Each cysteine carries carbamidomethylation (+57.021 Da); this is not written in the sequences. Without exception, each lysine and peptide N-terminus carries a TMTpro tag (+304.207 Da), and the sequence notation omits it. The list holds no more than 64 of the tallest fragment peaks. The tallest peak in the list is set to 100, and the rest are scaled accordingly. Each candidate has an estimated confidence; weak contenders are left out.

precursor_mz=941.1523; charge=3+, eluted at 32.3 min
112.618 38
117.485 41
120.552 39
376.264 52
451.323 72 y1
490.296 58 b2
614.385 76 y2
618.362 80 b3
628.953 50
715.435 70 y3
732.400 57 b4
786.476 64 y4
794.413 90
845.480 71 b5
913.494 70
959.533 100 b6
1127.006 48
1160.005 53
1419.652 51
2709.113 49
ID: NAQNINPSSSQNSQNFATYK
Confidence: very likely
Elemental formula: C108[13C]14H191N31[15N]4O41
Precursor mass error: +2.2 ppm
Share of listed intensity explained: 53%
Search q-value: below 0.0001
Protein match: Glutamate receptor 2 (Gria2, P23819)
Position in protein: 851-870
Taxon: Mus musculus
Observed mass: 2820.435 Da

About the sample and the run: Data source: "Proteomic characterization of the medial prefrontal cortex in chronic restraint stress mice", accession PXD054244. The sample is from Mus musculus. Experimental condition: material: medial prefrontal cortex. Cleavage enzyme: trypsin. Instrument | Orbitrap Fusion Lumos.